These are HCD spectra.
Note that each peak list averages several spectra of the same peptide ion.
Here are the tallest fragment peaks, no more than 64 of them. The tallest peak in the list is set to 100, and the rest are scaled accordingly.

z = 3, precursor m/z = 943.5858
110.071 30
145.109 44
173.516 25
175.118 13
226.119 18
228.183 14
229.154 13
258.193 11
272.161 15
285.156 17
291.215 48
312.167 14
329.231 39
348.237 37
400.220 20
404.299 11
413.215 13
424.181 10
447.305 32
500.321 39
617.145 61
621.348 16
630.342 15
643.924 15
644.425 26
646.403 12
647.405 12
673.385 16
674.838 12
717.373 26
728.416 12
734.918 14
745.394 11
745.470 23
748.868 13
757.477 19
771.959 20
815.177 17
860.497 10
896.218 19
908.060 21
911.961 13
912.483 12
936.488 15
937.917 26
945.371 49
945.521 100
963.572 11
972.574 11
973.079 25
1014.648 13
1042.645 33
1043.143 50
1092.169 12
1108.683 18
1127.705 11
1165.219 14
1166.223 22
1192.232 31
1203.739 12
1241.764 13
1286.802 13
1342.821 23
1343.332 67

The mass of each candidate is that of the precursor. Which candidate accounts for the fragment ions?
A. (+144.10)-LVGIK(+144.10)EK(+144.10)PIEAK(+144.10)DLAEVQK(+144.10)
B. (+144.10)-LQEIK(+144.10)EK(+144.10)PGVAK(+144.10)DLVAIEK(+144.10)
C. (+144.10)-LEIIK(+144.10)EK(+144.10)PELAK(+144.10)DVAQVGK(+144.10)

Which one? C, (+144.10)-LEIIK(+144.10)EK(+144.10)PELAK(+144.10)DVAQVGK(+144.10). Matched b and y ions by option: 3 for A, 3 for B and 18 for C.

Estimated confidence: 99%
Peak labels:
291.215: y1+ +K(+144.10)
348.237: y2+ +G
447.305: y3+ +V
646.403: y5+ +AQ
745.470: y6+ +V
860.497: y7+ +D
1203.739: y9+ +AK(+144.10)
771.959: y12++ +PEL
908.060: y13++ +K(+144.10)
972.574: y14++ +E
1108.683: y15++ +K(+144.10)
1165.219: y16++ +I
258.193: b1+ +(+144.10)-L
500.321: b3+ +EI
1014.648: b6+ +IK(+144.10)E
643.924: b7++ +K(+144.10)
1042.645: b13++
1127.705: b15++ +VA
963.572: y14-H2O++
937.917: parent-NH3+++
285.156: internal-QVG
145.109: intact tag
1043.143: b13++ iso1